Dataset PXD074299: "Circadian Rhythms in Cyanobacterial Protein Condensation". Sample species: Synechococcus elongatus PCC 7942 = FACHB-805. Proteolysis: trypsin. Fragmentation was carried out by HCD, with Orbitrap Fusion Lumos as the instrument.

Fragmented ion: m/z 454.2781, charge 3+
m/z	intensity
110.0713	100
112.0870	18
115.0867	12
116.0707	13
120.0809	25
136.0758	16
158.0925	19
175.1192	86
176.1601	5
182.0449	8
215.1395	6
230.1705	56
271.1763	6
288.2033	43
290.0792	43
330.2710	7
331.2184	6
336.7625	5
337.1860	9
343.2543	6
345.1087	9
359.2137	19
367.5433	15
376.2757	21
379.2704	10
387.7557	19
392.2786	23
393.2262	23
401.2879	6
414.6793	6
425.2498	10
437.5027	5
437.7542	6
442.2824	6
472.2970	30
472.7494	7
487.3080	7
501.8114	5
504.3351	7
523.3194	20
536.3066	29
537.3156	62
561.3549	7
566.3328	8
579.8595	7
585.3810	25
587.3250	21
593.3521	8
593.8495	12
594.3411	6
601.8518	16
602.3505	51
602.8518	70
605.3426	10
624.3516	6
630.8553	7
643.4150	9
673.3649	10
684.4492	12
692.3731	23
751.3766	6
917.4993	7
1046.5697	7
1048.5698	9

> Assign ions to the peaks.
175.1192 -> y_1 | 537.3156 -> b_5²⁺ | 230.1705 -> tag ion | 288.2033 -> y_2 | 472.2970 -> b_2 | 587.3250 -> b_3 | 158.0925 -> y_1-NH3 | 359.2137 -> b_1 | 387.7557 -> y_4²⁺ | 112.0870 -> imm(R-NH3) | 271.1763 -> y_2-NH3 | 331.2184 -> a_1 | 501.8114 -> y_6²⁺

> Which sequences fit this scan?
[TMT6plex]-ELDK[TMT6plex]ELR - 99%

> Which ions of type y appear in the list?
y1, y2, y4 and y6.

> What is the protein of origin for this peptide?
ATPase (Synpcc7942_0260, Q31RM7), residues 414 to 420; the same sequence is also encoded elsewhere (other genes: 1).